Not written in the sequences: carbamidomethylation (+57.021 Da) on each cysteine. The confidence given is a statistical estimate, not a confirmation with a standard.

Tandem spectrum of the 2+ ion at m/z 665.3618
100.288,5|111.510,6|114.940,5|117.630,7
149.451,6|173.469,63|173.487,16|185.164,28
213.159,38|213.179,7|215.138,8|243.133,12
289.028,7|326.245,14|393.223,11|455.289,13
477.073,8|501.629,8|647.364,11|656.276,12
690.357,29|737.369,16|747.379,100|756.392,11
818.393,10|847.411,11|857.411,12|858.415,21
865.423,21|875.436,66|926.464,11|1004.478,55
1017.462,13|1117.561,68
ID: VILEQGPEAFAR
Match confidence: 99%
Elemental formula: C60H96N16O18
Calculated mass: 1328.7089 Da
Intensity explained: 64%
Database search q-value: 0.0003
Source protein: Pyruvate carboxylase (pyr1, B6JVP9)
Residues: 550-561
Protein's organism: Schizosaccharomyces japonicus
Measured neutral mass: 1328.709 Da
Assignments: 185.164 -> a2, 213.159 -> b2, 215.138 -> int. LE-CO, 243.133 -> int. LE, 326.245 -> b3, 393.223 -> y3, 455.289 -> b4, 690.357 -> y6, 747.379 -> y7, 858.415 -> y8-NH3, 875.436 -> y8, 1004.478 -> y9, 1117.561 -> y10

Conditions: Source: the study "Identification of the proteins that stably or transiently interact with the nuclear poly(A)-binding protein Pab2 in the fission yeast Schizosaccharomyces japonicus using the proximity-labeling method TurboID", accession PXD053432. The sample was taken from Schizosaccharomyces japonicus. Conditions of this sample: material: vegetative cells; genotype: Pab2-TurboID fusion; treatment: bait: Pab2-TurboID proximity labeling; extract: streptavidin enrichment of biotinylated proteins. Digestion was done with trypsin. Spectra were acquired by HCD fragmentation; the instrument was Orbitrap Fusion.